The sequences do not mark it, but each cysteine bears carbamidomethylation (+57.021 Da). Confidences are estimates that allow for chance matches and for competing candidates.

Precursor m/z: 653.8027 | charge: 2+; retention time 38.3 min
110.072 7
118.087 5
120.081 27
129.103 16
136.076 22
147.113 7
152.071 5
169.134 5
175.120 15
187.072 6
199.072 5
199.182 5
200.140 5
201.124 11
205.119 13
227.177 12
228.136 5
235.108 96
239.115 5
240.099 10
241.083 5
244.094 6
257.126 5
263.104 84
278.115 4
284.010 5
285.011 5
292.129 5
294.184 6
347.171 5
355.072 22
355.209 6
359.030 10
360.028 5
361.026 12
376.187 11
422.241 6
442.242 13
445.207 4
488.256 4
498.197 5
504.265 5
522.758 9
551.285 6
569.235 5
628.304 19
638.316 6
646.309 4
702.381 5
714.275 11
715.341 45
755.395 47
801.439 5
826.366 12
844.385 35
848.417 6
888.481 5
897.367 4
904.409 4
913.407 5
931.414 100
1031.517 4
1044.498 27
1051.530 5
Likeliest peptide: DFLSESGESHAK
Confidence in the match: 0.99
Modifications: none
Calculated monoisotopic mass: 1305.5837 Da
Organism: Homo sapiens
Neutral mass: 1305.591 Da
Order not shown by the fragments: D1-F2, G7-E8, H10-A11
Fragment assignments: y1 = 147.113; y3 = 355.209; y4 = 442.242; y6 = 628.304; y7 = 715.341; y8 = 844.385; y9 = 931.414; y10 = 1044.498; y10++ = 522.758; b2 = 263.104; b3 = 376.187; y1-H2O = 129.103; y2-H2O = 200.140; y2-NH3 = 201.124; y8-H2O = 826.366; y9-H2O = 913.407; b4-H2O = 445.207; a2 = 235.108; int(GE) = 187.072; immonium H = 110.072; immonium F = 120.081

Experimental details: Sample species: Homo sapiens. Fragmentation was carried out by HCD.